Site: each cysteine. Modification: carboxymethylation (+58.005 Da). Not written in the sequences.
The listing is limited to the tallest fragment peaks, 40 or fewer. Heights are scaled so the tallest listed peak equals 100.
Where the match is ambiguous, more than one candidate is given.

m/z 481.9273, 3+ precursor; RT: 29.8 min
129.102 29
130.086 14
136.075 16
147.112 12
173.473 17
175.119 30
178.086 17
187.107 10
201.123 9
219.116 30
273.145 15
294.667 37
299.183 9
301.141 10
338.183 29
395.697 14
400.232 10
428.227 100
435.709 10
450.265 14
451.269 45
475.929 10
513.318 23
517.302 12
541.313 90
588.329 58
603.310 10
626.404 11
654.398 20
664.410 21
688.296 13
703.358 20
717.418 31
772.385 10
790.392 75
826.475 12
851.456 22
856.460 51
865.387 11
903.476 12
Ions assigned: [(175.12, "y1 +R"), (338.18, "y2 +Y"), (451.27, "y3 +I"), (588.33, "y4 +H"), (294.67, "y4^2+"), (703.36, "y5 +D"), (790.39, "y6 +S"), (395.70, "y6^2+"), (903.48, "y7 +L"), (299.18, "b3 +RAA"), (428.23, "b4 +E"), (541.31, "b5 +I"), (654.40, "b6 +L"), (856.46, "b8 +SD"), (772.39, "y6-18"), (400.23, "a4"), (513.32, "a5"), (626.40, "a6"), (475.93, "parent-18^3+"), (201.12, "internal LS"), (136.08, "imm. Y")]
Rank 1: RAAEILSDHIYR, 99%
Modifications: none
Theoretical neutral mass: 1442.7630 Da
Intensity explained: 69%
Bonds covered: 9 of 11
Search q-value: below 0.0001
Precursor neutral mass: 1442.760 Da

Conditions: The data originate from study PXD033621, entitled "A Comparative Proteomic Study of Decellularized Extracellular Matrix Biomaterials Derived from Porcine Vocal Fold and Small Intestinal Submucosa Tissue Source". Sample organism: Sus scrofa. Conditions of this sample: material: vocal fold; treatment: decellularized. Protein cleavage by trypsin. These spectra were measured on Orbitrap Fusion.